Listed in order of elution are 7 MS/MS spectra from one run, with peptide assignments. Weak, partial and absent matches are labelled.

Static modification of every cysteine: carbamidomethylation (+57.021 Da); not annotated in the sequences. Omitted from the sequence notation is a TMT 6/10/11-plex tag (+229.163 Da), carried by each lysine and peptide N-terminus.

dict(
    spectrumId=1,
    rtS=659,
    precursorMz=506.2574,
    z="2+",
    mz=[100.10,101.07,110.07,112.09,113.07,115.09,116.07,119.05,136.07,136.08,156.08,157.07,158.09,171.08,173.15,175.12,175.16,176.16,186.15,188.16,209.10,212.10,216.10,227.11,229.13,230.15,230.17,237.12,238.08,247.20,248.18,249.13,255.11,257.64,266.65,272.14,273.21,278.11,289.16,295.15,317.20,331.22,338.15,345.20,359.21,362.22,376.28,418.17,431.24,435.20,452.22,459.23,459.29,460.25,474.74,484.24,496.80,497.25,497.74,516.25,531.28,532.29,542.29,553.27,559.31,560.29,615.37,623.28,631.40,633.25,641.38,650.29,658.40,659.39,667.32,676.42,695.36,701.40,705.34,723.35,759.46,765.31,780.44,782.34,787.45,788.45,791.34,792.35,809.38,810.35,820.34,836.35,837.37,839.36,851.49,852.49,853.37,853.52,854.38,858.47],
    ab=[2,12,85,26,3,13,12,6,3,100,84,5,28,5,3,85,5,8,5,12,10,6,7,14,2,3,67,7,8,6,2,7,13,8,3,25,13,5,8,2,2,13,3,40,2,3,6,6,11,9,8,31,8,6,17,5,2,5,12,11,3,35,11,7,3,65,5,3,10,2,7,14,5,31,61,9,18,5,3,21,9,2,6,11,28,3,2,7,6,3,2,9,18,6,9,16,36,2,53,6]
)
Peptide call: not identified

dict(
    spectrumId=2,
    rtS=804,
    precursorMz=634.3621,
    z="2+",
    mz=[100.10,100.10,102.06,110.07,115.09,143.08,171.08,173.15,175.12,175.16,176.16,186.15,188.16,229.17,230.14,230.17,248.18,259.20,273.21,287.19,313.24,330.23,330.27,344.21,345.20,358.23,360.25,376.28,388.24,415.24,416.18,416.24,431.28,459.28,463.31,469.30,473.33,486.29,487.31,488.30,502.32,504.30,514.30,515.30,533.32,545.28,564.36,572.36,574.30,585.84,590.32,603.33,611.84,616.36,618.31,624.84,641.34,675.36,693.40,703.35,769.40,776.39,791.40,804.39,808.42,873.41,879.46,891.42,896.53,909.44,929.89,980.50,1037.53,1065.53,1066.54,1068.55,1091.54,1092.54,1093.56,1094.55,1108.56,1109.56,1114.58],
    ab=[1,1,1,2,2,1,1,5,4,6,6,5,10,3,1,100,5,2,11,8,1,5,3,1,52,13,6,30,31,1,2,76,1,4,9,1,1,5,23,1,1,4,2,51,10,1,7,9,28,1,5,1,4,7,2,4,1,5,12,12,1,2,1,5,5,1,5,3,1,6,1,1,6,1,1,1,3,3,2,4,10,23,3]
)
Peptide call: unassigned

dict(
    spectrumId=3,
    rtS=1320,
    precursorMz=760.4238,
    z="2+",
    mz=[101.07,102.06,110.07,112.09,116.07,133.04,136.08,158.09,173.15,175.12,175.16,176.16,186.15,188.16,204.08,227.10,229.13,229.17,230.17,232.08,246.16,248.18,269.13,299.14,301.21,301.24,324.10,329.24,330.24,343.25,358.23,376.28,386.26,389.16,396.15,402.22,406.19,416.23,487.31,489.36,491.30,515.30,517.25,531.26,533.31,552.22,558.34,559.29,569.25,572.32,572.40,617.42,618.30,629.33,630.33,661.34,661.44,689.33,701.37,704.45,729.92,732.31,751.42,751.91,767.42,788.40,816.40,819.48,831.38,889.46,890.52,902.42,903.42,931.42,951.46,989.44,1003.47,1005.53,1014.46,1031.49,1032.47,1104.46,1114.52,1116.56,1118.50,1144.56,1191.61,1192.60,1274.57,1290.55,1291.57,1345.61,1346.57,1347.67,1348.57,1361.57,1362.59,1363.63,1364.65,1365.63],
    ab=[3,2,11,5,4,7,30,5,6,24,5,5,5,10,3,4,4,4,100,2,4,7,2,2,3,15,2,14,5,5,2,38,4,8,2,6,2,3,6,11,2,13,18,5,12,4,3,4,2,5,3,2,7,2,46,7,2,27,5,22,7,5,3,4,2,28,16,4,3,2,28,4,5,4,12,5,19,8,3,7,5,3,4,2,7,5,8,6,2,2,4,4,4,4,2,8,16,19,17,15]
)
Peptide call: none found

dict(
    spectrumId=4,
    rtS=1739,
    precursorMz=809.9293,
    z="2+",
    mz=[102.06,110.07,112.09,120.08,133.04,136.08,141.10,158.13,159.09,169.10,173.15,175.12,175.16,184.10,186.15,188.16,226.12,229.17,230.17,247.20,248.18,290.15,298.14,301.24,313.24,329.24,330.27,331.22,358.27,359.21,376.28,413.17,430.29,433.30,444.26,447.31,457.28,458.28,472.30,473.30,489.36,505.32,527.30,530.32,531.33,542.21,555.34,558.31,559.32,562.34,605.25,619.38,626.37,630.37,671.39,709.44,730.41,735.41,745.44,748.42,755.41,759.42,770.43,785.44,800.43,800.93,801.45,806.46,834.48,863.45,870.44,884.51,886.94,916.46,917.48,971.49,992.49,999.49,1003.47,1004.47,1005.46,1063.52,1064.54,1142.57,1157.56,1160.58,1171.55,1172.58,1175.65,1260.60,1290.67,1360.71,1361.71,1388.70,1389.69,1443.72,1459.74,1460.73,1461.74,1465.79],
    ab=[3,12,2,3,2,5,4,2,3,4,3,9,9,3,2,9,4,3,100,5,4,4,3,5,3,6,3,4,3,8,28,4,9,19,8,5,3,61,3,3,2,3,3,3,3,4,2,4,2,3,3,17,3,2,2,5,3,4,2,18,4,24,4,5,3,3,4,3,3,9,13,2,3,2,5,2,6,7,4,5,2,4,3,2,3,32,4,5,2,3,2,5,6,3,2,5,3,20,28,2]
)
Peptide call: not identified

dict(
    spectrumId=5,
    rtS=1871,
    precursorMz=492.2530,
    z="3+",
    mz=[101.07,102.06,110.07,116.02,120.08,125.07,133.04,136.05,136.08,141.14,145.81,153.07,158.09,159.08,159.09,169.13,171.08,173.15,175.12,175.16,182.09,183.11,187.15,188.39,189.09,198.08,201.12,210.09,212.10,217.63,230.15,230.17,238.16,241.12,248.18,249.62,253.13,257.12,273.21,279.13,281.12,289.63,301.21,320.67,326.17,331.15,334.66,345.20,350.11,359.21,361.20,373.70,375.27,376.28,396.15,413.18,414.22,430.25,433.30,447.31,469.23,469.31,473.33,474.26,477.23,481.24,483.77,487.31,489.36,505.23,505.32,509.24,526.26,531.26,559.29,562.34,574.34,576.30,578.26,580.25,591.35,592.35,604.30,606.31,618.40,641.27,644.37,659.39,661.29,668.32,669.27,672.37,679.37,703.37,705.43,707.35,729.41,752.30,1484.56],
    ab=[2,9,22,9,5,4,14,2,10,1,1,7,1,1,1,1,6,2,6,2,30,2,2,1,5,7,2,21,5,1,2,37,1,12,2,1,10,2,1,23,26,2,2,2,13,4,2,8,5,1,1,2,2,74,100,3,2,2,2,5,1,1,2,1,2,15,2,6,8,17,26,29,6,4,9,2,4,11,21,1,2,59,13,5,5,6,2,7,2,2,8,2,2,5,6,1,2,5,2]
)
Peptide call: no peptide assigned

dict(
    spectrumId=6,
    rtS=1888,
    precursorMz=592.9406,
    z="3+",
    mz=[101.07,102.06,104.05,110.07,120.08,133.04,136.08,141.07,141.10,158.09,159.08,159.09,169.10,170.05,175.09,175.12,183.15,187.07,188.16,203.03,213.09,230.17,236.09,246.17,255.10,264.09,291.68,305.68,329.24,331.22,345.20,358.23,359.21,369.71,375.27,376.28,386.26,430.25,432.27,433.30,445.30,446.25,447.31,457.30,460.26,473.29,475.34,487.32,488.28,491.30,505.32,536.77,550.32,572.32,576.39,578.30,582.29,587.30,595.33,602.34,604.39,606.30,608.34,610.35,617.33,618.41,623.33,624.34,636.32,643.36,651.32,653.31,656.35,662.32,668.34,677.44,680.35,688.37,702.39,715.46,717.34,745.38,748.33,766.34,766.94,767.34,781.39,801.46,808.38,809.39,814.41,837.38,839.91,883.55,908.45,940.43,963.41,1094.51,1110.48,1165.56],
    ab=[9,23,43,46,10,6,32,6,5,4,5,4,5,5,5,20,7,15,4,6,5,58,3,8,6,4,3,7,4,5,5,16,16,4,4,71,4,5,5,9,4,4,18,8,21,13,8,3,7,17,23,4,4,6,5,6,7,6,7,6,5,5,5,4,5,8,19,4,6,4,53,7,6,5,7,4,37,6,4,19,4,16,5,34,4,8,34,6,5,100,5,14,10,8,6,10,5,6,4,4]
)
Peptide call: no confident match

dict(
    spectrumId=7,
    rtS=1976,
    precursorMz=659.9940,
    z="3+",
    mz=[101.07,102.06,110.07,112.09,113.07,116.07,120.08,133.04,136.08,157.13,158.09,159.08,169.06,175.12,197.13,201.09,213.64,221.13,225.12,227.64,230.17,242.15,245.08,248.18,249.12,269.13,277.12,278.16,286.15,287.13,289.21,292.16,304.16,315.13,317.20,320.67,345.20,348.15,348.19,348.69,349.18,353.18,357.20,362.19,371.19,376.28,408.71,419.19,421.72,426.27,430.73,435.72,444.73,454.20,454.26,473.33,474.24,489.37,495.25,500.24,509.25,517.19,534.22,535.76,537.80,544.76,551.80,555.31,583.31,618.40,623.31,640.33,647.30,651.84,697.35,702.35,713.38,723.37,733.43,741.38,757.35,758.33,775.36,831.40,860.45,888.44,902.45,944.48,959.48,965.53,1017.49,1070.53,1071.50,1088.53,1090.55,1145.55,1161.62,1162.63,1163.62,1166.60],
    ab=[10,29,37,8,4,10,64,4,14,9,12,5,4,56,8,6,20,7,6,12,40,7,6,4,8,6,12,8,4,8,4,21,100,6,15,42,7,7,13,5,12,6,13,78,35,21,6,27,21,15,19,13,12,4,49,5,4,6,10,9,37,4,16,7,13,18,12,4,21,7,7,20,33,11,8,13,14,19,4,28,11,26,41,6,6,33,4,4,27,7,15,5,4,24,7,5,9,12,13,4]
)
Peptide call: unassigned

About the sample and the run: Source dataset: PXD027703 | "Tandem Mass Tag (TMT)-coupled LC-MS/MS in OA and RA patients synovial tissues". The sample material stems from Homo sapiens. Peptides were produced with trypsin as the protease. Spectra were acquired by HCD fragmentation; the instrument was Q Exactive.